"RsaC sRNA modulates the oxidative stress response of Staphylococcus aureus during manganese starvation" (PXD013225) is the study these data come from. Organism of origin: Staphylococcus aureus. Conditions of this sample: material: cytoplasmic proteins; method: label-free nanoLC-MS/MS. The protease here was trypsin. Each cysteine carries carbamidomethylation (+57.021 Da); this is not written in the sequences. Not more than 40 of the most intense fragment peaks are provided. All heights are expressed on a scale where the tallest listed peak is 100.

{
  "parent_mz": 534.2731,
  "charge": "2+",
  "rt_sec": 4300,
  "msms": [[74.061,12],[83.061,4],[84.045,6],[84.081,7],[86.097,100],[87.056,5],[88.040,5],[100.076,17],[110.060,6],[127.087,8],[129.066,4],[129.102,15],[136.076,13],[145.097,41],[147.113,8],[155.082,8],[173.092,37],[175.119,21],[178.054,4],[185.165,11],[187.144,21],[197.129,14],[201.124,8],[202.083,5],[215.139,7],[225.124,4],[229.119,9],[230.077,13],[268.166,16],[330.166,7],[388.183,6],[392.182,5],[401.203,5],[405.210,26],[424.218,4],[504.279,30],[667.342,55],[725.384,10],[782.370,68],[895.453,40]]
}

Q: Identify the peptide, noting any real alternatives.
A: ATLDYVTER (99%)

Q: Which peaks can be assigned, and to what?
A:
74.061 → Imm-T
84.045 → Imm-E-18
86.097 → Imm-L/I
88.040 → Imm-D
136.076 → Imm-Y
145.097 → a2
155.082 → b2-18
173.092 → b2
175.119 → y1
187.144 → internal TL-28
197.129 → internal TL-18
201.124 → internal VT
215.139 → internal TL
229.119 → internal LD
268.166 → b3-18
330.166 → internal TLD
388.183 → y3-17
392.182 → internal LDY
401.203 → b4
405.210 → y3
504.279 → y4
667.342 → y5
782.370 → y6
895.453 → y7

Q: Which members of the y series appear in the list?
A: y1, y3, y4, y5, y6 and y7.

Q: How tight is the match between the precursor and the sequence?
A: The error is +2.0 ppm relative to the theoretical m/z of 534.2720.